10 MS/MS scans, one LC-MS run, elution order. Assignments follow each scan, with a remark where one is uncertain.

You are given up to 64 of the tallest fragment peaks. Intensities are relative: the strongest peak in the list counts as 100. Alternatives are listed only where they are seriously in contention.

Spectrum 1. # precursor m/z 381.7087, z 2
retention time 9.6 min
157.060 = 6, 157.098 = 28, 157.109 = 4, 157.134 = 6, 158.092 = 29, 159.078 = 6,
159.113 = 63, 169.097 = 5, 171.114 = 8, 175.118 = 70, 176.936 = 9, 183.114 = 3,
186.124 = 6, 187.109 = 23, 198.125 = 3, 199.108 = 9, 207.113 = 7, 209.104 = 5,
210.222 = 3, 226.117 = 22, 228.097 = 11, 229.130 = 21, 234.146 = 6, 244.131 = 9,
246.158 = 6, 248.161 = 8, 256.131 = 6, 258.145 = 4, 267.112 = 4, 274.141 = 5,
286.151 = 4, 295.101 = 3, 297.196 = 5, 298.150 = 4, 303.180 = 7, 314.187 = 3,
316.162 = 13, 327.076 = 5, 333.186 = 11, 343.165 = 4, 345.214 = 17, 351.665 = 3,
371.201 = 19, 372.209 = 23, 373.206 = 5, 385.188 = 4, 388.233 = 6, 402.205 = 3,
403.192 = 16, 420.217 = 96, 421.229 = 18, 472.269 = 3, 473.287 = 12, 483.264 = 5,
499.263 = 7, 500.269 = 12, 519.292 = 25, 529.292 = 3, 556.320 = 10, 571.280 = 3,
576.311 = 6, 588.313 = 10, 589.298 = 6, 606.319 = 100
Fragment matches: y6 at 606.319 | y4 at 420.217 | y1 at 175.118 | internal-VS-CO at 159.113 | y1-NH3 at 158.092 | b2 at 157.098 | y5 at 519.292 | internal-VS at 187.109 | b3-H2O at 226.117 | y2-NH3 at 229.130 | y4-NH3 at 403.192 | y3-NH3 at 316.162 | y3 at 333.186 | y6-H2O at 588.313 | b3 at 244.131 | y2 at 246.158 | internal-SA at 159.078 | y6-NH3 at 589.298 | internal-SVS-H2O at 256.131 | internal-VS-H2O at 169.097 | internal-SVS at 274.141 | internal-VSVS at 373.206 | y1-H2O at 157.109 | y4-H2O at 402.205
Peptide: GVSVSSAR (confidence 0.99)
Calculated mass: 761.4032 Da
Species: Homo sapiens

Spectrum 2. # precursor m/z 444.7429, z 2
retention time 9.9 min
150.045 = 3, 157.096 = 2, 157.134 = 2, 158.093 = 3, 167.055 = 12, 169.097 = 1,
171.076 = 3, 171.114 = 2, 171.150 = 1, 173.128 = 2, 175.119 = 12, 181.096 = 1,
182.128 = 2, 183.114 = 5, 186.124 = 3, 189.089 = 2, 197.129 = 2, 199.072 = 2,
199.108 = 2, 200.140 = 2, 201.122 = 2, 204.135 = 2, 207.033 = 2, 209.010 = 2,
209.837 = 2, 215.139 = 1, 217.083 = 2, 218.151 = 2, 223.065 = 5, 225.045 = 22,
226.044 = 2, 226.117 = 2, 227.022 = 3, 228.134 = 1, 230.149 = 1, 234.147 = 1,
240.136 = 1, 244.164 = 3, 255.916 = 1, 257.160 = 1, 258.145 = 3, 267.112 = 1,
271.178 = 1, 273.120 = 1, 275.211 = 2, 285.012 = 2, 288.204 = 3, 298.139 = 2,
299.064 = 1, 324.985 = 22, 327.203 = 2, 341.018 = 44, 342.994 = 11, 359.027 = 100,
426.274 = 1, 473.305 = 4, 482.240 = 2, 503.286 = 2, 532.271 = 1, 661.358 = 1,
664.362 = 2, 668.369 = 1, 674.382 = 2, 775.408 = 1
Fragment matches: y1 at 175.119 | y1-NH3 at 158.093 | y2 at 288.204 | a2 at 201.122 | y6 at 775.408 | y4 at 532.271 | y2-NH3 at 271.178
Peptide: LDKDEIR (confidence 0.90)
Calculated mass: 887.4712 Da
Species: Homo sapiens

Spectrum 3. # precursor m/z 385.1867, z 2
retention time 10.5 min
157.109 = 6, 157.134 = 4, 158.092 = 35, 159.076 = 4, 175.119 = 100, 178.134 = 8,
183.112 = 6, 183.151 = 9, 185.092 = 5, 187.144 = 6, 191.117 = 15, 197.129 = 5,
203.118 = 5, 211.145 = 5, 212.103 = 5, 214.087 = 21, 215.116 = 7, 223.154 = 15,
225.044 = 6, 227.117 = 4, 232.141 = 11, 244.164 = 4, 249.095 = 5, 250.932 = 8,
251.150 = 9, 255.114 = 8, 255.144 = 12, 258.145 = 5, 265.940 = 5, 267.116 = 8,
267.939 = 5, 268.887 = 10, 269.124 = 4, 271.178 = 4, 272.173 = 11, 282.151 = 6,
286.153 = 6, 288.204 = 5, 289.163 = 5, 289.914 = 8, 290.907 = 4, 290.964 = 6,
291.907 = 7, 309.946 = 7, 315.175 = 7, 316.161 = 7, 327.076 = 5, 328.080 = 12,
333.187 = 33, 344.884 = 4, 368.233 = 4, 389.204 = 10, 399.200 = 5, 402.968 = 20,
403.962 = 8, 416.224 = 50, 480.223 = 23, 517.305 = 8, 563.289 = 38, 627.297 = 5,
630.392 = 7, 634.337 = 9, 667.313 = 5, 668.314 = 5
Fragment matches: y1 at 175.119 | y4-CH4SO at 416.224 | y5-CH4SO at 563.289 | y1-NH3 at 158.092 | y3 at 333.187 | y4 at 480.223 | y2 at 232.141 | y2-NH3 at 215.116 | y3-NH3 at 316.161 | y3-H2O at 315.175 | y1-H2O at 157.109 | y5 at 627.297
Peptide: AAFM[+15.9949]TGR (confidence 0.99)
Calculated mass: 768.3589 Da
Species: Homo sapiens

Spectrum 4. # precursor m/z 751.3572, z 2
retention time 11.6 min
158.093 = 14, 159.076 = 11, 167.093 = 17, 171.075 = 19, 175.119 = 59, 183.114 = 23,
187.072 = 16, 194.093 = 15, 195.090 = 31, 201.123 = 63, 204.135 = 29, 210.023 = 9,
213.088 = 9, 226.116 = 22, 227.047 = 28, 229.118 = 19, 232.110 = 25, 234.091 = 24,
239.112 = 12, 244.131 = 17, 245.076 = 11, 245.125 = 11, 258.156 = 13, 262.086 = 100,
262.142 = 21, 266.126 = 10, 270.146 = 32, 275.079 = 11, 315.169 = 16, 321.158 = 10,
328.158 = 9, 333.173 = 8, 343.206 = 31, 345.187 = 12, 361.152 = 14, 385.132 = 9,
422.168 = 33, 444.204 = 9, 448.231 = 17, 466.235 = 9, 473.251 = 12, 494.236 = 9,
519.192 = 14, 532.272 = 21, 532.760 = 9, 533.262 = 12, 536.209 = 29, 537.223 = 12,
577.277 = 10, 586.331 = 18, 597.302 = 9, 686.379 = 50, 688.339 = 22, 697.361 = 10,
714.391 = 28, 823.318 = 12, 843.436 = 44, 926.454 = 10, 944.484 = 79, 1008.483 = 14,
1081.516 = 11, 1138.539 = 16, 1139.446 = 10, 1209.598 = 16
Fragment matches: y8-CH4SO at 944.484 | a2 at 201.123 | y1 at 175.119 | y7-CH4SO at 843.436 | y6-CH4SO at 714.391 | b2 at 229.118 | y5-CH4SO at 586.331 | y11-CH4SO at 1209.598 | y8 at 1008.483 | y1-NH3 at 158.093 | y3-CH4SO at 345.187 | y2-NH3 at 245.125 | b6-H2O at 577.277 | b5 at 494.236
Peptide: EVAGHTEQLQM[+15.9949]SR (confidence 0.90)
Calculated mass: 1500.6991 Da
Species: Homo sapiens

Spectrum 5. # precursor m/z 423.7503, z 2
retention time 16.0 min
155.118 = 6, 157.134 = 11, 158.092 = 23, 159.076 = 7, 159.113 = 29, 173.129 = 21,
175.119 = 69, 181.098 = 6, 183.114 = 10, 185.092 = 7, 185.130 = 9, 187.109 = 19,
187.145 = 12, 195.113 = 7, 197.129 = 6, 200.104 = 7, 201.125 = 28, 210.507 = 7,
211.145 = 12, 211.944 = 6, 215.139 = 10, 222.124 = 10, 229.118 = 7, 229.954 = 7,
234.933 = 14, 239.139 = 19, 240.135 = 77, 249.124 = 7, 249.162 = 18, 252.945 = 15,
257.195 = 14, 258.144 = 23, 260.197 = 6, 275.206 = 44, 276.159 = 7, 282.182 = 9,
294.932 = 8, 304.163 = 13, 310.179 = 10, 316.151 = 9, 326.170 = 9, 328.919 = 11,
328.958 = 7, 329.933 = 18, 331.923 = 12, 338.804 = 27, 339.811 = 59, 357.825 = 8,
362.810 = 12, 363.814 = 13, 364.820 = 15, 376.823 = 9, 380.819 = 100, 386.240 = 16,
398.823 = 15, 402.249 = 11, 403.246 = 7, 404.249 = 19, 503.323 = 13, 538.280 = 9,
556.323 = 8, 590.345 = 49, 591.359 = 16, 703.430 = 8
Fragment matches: y5 at 590.345 | y2 at 275.206 | y3 at 404.249 | b2-H2O at 239.139 | y3-H2O at 386.240 | y2-H2O at 257.195 | y4 at 503.323 | b3-H2O at 326.170 | y6 at 703.430
Peptide: [+42.0106]-TISVEKK (confidence 0.99)
Calculated mass: 845.4858 Da
Species: Homo sapiens

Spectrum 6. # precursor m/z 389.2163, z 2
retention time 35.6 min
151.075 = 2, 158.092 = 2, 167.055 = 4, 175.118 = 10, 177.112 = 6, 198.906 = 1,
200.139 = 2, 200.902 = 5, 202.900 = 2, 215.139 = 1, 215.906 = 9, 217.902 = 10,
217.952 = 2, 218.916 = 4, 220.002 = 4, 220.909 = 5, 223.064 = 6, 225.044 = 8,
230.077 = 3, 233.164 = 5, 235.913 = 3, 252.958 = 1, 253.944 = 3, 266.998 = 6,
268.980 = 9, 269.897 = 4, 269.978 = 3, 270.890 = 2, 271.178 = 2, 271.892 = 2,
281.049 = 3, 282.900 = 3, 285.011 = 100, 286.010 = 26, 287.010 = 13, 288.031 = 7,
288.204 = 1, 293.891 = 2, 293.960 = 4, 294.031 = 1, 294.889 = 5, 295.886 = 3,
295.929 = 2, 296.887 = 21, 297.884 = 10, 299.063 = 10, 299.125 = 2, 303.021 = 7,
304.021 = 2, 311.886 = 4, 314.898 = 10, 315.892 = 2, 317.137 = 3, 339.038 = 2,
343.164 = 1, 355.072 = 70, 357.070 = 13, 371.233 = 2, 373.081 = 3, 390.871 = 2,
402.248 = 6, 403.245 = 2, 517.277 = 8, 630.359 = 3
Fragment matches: no assignments
Peptide: unknown

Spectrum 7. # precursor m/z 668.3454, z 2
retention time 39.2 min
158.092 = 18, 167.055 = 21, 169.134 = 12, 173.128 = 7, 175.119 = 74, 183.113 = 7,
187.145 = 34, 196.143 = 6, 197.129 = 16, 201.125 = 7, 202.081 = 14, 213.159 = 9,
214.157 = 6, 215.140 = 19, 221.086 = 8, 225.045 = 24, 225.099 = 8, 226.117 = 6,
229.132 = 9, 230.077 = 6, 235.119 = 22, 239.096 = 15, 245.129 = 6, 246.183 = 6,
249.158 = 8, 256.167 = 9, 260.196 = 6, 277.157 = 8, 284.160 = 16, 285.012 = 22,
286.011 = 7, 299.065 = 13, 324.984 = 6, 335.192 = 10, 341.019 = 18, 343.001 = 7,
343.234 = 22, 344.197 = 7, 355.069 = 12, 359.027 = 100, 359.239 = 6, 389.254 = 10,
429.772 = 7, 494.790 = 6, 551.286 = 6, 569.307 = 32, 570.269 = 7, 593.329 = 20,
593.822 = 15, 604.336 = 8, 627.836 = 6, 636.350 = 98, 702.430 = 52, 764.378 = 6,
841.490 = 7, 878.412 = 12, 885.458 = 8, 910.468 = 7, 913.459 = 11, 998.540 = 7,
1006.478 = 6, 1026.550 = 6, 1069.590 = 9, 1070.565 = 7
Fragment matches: precursor-CH4SO++ at 636.350 | y1 at 175.119 | y6 at 702.430 | y1-NH3 at 158.092 | b3 at 202.081 | y2-NH3 at 229.132 | y7++ at 429.772 | y7-NH3 at 841.490 | y3 at 359.239
Peptide: SGGM[+15.9949]ERPFVLAR (confidence 0.90)
Calculated mass: 1334.6765 Da
Species: Homo sapiens

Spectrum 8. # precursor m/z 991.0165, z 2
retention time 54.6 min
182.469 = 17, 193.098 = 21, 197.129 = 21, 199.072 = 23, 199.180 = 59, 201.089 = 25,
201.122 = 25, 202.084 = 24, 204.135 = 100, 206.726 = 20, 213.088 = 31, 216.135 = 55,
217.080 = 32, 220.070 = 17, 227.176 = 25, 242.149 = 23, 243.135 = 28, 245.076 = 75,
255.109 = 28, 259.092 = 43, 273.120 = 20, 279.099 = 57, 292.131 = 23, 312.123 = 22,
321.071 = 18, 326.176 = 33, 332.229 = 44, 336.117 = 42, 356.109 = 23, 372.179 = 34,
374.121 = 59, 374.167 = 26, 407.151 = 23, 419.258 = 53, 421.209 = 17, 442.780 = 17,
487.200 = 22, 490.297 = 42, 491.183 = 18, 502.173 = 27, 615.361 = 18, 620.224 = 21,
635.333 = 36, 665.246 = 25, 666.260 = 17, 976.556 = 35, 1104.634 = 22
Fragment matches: no assignments
Peptide: unidentified

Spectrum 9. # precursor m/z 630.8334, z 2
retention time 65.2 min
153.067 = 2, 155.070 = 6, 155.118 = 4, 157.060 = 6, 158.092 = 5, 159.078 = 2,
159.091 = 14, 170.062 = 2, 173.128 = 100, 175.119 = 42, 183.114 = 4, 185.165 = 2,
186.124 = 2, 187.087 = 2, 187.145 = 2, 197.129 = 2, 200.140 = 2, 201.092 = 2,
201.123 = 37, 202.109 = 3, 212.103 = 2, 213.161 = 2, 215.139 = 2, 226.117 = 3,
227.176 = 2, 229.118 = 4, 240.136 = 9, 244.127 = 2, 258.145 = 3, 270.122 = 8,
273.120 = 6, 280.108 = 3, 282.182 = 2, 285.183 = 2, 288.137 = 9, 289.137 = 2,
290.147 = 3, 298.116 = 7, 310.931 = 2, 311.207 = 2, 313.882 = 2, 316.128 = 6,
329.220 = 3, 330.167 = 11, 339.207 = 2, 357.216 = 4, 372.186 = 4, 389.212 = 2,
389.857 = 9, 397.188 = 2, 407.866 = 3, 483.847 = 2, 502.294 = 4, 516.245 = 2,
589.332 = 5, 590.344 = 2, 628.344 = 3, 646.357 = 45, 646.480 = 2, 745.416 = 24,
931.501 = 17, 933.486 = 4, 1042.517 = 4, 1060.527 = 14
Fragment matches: a2 at 173.128 | y6 at 646.357 | y1 at 175.119 | b2 at 201.123 | y7 at 745.416 | y8 at 931.501 | immonium W at 159.091 | y9 at 1060.527 | b3 at 330.167 | internal-GSL-H2O at 240.136 | y2-NH3 at 273.120 | internal-EW at 316.128 | y5 at 589.332 | y1-NH3 at 158.092 | y3-NH3 at 372.186 | internal-VE at 229.118 | b2-H2O at 183.114 | y4 at 502.294 | y9-H2O at 1042.517 | internal-VGSL at 357.216 | internal-GSL at 258.145 | y2 at 290.147 | y6-H2O at 628.344 | internal-VGS-H2O at 226.117 | internal-LV at 213.161 | y3 at 389.212 | internal-LV-CO at 185.165 | internal-VGS at 244.127 | b4 at 516.245
Peptide: TVEWVGSLVDR (confidence 0.99)
Calculated mass: 1259.6510 Da

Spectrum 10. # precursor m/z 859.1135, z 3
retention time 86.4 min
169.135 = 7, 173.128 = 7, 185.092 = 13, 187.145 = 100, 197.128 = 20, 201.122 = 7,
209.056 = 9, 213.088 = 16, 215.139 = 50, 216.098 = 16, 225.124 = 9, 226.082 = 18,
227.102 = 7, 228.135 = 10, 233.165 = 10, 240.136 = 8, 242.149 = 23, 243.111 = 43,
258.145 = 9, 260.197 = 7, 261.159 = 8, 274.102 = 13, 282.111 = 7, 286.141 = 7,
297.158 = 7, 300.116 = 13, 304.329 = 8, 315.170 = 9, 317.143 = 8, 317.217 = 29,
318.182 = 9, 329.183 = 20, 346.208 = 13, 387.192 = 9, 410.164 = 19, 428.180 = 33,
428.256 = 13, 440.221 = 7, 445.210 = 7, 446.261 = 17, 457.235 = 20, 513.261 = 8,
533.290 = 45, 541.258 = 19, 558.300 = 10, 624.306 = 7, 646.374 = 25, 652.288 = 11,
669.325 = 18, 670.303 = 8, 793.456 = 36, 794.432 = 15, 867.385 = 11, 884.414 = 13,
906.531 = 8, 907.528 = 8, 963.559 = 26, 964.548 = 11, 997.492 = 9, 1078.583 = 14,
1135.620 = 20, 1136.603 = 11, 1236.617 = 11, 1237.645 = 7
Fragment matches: no assignments
Peptide: no reliable match

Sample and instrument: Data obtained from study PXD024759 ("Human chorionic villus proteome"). The sample comes from Homo sapiens. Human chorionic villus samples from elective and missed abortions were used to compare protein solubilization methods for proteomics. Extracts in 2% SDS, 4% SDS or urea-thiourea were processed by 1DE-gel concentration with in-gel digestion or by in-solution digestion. Sample details: material: chorionic villus. Digested with trypsin. The mass spectrometer used for acquisition was Q Exactive.